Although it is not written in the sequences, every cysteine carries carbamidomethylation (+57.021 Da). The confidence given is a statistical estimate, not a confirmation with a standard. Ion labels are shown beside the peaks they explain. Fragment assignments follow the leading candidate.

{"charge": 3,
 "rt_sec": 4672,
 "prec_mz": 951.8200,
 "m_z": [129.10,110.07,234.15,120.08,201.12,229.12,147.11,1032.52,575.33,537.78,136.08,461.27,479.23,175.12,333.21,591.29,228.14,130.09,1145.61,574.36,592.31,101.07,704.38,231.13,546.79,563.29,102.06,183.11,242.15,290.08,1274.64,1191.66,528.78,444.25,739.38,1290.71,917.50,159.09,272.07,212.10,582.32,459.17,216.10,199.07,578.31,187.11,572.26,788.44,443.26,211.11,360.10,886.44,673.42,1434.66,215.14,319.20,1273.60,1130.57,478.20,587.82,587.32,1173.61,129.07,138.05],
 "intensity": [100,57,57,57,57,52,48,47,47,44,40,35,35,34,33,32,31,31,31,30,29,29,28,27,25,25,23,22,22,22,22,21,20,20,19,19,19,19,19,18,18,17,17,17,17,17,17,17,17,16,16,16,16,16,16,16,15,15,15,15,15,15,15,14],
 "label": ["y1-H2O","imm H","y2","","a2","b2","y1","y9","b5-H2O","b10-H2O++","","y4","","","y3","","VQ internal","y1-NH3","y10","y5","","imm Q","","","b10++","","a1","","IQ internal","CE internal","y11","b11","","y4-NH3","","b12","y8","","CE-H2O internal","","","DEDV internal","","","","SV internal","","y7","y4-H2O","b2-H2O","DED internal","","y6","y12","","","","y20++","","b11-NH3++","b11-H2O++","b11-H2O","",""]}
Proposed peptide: EVVKHPSVESVVQCEIDEDVIQVSK picked at isotope +1 - highly likely, 90%
Calculated mass: 2851.4273 Da
Intensity explained: 65%
Cleavages seen: 17 of 24
Protein: Spermidine synthase (SRM, P19623)
Location: 110-134
Observed mass: 2852.438 Da (M+1 peak)
Residues whose order the peaks leave open: E1-V2, V3-H5, P6-S10

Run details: Derived from Homo sapiens. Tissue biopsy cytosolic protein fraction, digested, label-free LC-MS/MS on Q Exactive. Sample conditions: material: breast tumor biopsy tissue; clinical group: breast adenocarcinoma. Protease for the digest: trypsin. The fragmentation method was HCD.